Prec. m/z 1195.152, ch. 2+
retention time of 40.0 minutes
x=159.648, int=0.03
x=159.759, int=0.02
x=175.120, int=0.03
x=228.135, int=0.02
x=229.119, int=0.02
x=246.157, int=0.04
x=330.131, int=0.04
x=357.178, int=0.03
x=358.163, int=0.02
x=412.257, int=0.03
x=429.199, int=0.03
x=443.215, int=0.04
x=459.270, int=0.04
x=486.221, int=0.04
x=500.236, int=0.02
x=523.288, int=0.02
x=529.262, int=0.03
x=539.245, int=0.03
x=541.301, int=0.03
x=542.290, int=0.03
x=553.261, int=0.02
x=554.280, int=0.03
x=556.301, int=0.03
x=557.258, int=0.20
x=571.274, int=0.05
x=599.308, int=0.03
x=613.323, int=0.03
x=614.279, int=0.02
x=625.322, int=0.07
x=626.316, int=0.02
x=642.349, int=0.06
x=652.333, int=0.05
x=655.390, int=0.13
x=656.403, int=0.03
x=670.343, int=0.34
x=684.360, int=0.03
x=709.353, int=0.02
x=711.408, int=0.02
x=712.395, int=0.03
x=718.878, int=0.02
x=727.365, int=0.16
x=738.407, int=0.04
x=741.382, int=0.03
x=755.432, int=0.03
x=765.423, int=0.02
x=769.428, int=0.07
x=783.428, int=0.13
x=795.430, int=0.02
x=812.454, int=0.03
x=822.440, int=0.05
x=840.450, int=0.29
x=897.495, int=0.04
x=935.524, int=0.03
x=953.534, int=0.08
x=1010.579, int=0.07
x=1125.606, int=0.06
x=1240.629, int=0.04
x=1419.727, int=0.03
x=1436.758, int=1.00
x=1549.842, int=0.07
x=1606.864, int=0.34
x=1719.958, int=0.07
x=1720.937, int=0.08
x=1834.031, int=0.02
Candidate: GAVEEALIGIPVDDIQNPVNVAR, very strong, 99%
Calculated monoisotopic mass: 2388.2649 Da | Matched intensity: 80% | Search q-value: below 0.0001 | Source protein: Periplasmic [NiFe] hydrogenase large subunit (hysA, Q72AS3) | Organism: Nitratidesulfovibrio vulgaris | Order not fixed by the main ion series: G1-V3, P11-V12, P18-V19, N20-V21
Fragment ions: y13 = 1436.758, b7 = 670.343, y15 = 1606.864, b9 = 840.450, b6 = 557.258, y6 = 655.390, b8 = 783.428, b10 = 953.534, y9 = 1010.579, y16 = 1719.958, y7 = 769.428, y14 = 1549.842, y10 = 1125.606, a7 = 642.349, b9-H2O = 822.440, b7-H2O = 652.333, EEA internal = 330.131, y2 = 246.157, y8 = 897.495, y11 = 1240.629, EEAL internal = 443.215, b5 = 486.221, y4 = 459.270, a9 = 812.454, b10-H2O = 935.524, b4 = 357.178, y1 = 175.120, b6-H2O = 539.245, AVEE internal = 429.199, y13-NH3 = 1419.727, a6 = 529.262, a8 = 755.432, y13++ = 718.878, b8-H2O = 765.423, VEE internal = 358.163, b3 = 228.135, VE internal = 229.119

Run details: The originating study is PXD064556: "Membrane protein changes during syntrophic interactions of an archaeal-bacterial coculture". The study covers Nitratidesulfovibrio vulgaris str. Hildenborough and Methanococcus maripaludis S2. Experimental condition: material: whole cells; medium: CCMA medium, anaerobic, 37 °C; time: stationary phase. The digest was prepared with trypsin. Setup: Orbitrap Exploris 480, HCD.